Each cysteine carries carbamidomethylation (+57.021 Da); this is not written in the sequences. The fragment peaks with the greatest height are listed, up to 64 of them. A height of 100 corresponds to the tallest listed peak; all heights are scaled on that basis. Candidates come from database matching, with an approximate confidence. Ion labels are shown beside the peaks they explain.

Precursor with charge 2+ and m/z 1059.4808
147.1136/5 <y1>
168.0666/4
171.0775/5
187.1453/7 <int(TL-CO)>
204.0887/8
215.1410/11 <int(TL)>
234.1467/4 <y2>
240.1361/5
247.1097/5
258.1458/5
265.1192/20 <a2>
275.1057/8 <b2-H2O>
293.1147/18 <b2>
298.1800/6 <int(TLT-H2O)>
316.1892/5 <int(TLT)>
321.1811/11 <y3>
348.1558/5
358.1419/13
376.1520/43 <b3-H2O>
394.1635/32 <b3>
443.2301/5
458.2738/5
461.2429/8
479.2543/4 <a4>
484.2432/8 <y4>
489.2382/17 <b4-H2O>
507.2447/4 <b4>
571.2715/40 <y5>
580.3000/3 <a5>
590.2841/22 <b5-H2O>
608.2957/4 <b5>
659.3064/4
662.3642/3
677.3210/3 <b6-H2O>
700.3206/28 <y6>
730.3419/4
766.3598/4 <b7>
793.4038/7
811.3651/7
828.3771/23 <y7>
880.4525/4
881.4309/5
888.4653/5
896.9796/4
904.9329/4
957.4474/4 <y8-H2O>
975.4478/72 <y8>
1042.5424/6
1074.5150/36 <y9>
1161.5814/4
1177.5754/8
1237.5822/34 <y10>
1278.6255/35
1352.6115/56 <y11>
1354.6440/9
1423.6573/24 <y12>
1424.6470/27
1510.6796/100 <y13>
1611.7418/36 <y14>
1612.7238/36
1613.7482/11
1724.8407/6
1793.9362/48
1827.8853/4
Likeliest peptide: EYTLTSADYVFQESYSSK
Probability correct: 99%
Modified residues: none; Monoisotopic mass: 2116.9477 Da; Mass error: -0.3 ppm; Share of listed intensity explained: 69%; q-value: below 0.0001; Protein match: Renin (REN, P00797); Species: Homo sapiens; Precursor neutral mass: 2116.947 Da

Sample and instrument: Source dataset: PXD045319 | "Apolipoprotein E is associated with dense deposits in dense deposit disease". The sample was obtained from Homo sapiens. Proteins were subjected to digestion with trypsin.